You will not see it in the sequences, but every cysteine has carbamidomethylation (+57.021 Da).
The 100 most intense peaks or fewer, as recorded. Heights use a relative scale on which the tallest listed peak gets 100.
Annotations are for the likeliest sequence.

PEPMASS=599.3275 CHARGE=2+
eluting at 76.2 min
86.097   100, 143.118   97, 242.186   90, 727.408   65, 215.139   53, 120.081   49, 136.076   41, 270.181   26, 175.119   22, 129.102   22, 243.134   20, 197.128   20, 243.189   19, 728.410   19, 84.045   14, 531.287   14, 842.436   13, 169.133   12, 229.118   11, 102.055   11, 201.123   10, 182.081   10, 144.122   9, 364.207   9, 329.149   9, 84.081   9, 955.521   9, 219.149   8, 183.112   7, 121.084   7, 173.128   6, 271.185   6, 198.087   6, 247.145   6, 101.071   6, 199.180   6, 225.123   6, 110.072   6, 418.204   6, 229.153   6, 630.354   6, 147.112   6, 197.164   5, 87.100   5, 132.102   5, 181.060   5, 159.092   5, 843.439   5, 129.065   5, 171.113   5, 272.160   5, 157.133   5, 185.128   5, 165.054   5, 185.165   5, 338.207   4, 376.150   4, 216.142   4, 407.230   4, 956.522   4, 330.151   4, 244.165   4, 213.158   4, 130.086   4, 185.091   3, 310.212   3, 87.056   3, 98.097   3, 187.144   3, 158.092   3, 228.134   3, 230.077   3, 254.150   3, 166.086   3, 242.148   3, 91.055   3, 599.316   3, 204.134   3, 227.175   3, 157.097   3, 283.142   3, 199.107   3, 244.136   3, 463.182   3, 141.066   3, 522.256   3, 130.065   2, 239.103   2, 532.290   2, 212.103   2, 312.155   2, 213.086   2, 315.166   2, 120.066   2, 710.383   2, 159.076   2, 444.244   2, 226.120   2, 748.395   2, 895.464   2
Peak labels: E-H2O immonium (84.045); L/I immonium (86.097); L/I immonium M+1 (87.100); Q immonium (101.071); a_1 (102.055); y_1-NH3 (158.092); y_1 (175.119); a_2 (215.139); a_2 M+1 (216.142); b_2-H2O (225.123); b_2 (243.134); b_2 M+1 (244.136); int(PVI) (310.212); int(DPV) (312.155); b_3-H2O (338.207); y_6++ (364.207); y_3 (418.204); y_4 (531.287); y_4 M+1 (532.290); y_5 (630.354); y_6-NH3 (710.383); y_6 (727.408); y_6 M+1 (728.410); y_7 (842.436); y_7 M+1 (843.439); y_8 (955.521); y_8 M+1 (956.522)
Best candidate: ELLDPVIQDR
Match probability: 0.99
Mods: none; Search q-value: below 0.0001; Source protein: creatine kinase (ckba, A0A8M6Z2B4); Protein's organism: Danio rerio

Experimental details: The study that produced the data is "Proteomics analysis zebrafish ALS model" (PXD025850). Material from Danio rerio was analysed. Recorded for this sample: material: whole larvae; time: 6 days post fertilization. Proteins were cut into peptides with trypsin. Spectrometer: Q Exactive.